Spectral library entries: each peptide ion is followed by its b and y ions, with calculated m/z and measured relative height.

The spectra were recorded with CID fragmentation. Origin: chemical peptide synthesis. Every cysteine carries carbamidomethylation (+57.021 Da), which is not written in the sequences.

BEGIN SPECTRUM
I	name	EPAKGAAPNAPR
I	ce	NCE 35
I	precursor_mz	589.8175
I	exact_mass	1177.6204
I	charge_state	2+
175.119 1 <y1> / 227.103 1 <b2> / 272.172 8 <y2> / 298.140 1 <b3> / 313.169 1 <b7 2+> / 313.174 1 <y6 2+> / 343.209 2 <y3> / 377.204 1 <y8 2+> / 418.717 1 <b9 2+> / 426.235 4 <b4>
441.251 24 <y9 2+> / 454.235 1 <b10 2+> / 457.252 1 <y4> / 476.770 25 <y10 2+> / 483.256 2 <b5> / 502.762 1 <b11 2+> / 525.296 42 <y11 2+> / 554.293 47 <b6> / 554.305 47 <y5> / 625.330 31 <b7>
625.342 31 <y6> / 696.379 17 <y7> / 722.383 1 <b8> / 753.400 100 <y8> / 836.426 1 <b9> / 881.495 7 <y9> / 907.463 1 <b10> / 952.532 4 <y10> / 1004.516 1 <b11>
END SPECTRUM

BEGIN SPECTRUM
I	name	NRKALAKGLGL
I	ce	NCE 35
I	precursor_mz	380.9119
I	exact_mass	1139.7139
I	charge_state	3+
132.102 40 <y1> / 136.079 1 <b2 2+> / 189.123 24 <y2> / 200.127 7 <b3 2+> / 235.645 20 <b4 2+> / 244.166 5 <y5 2+> / 271.151 10 <b2> / 292.187 36 <b5 2+> / 302.207 2 <y3> / 336.226 23 <y7 2+>
359.229 4 <y4> / 371.745 77 <y8 2+> / 391.753 10 <b7 2+> / 399.246 54 <b3> / 420.264 14 <b8 2+> / 435.792 4 <y9 2+> / 470.283 24 <b4> / 476.806 89 <b9 2+> / 487.324 20 <y5> / 505.317 100 <b10 2+>
558.361 92 <y6> / 583.367 4 <b5> / 654.405 3 <b6> / 671.445 18 <y7> / 742.482 3 <y8> / 782.500 1 <b7> / 839.521 2 <b8>
END SPECTRUM

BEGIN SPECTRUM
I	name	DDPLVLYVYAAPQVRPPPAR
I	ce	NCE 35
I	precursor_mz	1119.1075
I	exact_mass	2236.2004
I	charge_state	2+
328.114 1 <b3> / 343.209 1 <y3> / 440.262 1 <y4> / 441.198 1 <b4> / 537.314 8 <y5> / 540.266 1 <b5> / 544.820 1 <y10 2+> / 653.350 1 <b6> / 661.870 1 <y12 2+> / 693.415 1 <y6>
711.404 1 <y13 2+> / 792.936 1 <y14 2+> / 816.414 2 <b7> / 849.478 2 <y15 2+> / 850.954 1 <b15 2+> / 899.012 1 <y16 2+> / 915.482 2 <b8> / 920.542 1 <y8> / 996.533 1 <b18 2+> / 1004.081 100 <y18 2+>
1017.595 3 <y9> / 1032.052 1 <b19 2+> / 1078.546 1 <b9> / 1088.632 3 <y10> / 1149.583 1 <b10> / 1159.669 1 <y11> / 1220.620 1 <b11> / 1317.672 1 <b12> / 1322.733 1 <y12> / 1421.801 1 <y13>
1584.865 1 <y14> / 1697.949 1 <y15> / 1700.901 3 <b15> / 1797.017 1 <y16> / 1797.953 1 <b16> / 1895.006 1 <b17>
END SPECTRUM

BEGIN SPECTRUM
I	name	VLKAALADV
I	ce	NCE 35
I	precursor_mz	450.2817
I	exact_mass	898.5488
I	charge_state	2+
213.160 34 <b2> / 233.113 36 <y2> / 242.168 1 <b5 2+> / 298.710 1 <b6 2+> / 304.150 15 <y3> / 334.229 2 <b7 2+> / 341.255 5 <b3> / 344.205 1 <y7 2+> / 391.742 64 <b8 2+> / 412.292 3 <b4>
417.234 18 <y4> / 483.329 20 <b5> / 488.271 3 <y5> / 559.309 13 <y6> / 596.413 32 <b6> / 667.450 48 <b7> / 687.404 100 <y7> / 782.477 42 <b8> / 800.488 7 <y8>
END SPECTRUM